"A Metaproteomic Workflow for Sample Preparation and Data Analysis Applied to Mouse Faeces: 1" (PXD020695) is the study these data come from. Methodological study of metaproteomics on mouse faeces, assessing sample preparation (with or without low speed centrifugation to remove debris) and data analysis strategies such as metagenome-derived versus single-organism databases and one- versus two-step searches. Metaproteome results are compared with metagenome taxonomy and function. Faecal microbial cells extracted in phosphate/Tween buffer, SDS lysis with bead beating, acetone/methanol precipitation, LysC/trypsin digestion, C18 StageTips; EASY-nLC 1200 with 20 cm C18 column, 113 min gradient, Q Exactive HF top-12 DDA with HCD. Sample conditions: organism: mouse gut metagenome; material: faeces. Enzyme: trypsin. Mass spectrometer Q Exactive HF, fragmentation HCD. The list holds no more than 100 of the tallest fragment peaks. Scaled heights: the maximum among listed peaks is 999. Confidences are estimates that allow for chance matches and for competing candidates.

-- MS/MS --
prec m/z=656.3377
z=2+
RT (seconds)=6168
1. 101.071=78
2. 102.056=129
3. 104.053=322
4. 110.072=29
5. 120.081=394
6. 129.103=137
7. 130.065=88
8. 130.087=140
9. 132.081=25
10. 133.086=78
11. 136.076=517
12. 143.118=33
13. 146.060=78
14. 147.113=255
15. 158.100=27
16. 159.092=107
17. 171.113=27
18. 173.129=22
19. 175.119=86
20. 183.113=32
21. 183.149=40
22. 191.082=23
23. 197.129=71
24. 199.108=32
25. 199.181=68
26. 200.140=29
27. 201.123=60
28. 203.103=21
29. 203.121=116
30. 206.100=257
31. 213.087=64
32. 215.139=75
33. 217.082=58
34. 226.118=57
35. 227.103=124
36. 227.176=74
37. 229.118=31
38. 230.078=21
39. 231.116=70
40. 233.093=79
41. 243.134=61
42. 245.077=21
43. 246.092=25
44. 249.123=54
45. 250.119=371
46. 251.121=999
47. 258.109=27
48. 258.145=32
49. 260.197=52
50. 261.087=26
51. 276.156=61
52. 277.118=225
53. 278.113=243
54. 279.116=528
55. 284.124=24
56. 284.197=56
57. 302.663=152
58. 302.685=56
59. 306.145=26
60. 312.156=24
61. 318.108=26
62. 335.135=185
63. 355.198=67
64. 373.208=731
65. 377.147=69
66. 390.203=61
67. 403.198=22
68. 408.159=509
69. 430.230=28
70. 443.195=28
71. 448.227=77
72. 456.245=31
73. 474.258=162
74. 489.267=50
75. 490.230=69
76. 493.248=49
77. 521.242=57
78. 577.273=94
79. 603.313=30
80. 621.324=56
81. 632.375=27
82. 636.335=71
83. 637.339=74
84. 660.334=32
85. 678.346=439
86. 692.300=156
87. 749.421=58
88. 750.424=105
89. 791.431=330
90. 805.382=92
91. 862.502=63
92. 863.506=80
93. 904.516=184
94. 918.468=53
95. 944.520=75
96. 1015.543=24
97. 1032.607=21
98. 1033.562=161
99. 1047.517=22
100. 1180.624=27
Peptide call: MFEILGFTPEK (50%) / MFELLGFTPEK (50%)
Peak assignments for the first candidate:
147.113 → y1
276.156 → y2
373.208 → y3
474.258 → y4
621.324 → y5
678.346 → y6
791.431 → y7
904.516 → y8
1033.562 → y9
1180.624 → y10
279.116 → b2
408.159 → b3
521.242 → b4
129.103 → y1-18
130.087 → y1-17
258.145 → y2-18
355.198 → y3-18
456.245 → y4-18
603.313 → y5-18
660.334 → y6-18
1015.543 → y9-18
251.121 → a2
493.248 → a4
143.118 → int LG-28
171.113 → int LG
199.108 → int TP
199.181 → int IL-28
215.139 → int EI-28
227.103 → int PE
227.176 → int IL
243.134 → int EI
249.123 → int FT
277.118 → int FE
284.197 → int ILG
306.145 → int GFT
390.203 → int FEI
403.198 → int GFTP
102.056 → immonium E
104.053 → immonium M
120.081 → immonium F